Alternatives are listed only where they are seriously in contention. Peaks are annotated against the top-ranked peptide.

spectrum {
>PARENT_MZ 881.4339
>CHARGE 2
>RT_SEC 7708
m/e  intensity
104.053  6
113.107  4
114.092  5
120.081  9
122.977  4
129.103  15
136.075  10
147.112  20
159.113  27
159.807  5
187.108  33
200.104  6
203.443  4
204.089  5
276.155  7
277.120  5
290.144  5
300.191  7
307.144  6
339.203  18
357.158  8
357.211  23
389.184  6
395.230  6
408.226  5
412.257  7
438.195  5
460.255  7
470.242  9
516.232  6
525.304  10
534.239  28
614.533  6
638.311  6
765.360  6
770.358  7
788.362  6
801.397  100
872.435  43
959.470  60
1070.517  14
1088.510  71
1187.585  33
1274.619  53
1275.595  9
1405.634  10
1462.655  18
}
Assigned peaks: 801.397 y7, 1088.510 y10, 959.470 y9, 1274.619 y12, 872.435 y8, 1187.585 y11, 187.108 b2, 534.239 y4, 159.113 a2, 357.211 b4, 147.112 y1, 1462.655 y14, 339.203 b4-H2O, 129.103 y1-H2O, 1405.634 y13, 470.242 b5-H2O, 300.191 b3, 276.155 y2, 516.232 y4-H2O, 389.184 int(LGMS), 104.053 imm M
Candidates, best first:
#1 SVLGMSVESAPAVEEEK (99%)
Modified residues: none
Theoretical neutral mass: 1760.8502 Da
Mass error: +1.7 ppm
Bonds covered: 12 of 16
Protein's organism: Homo sapiens
Measured neutral mass: 1760.853 Da
Residues whose order the peaks leave open: S1-V2, P11-V13

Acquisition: The sample is from Homo sapiens. Experimental condition: material: colorectal tissue, microdissected cells (FFPE); clinical group: cancer. The data were collected using HCD fragmentation.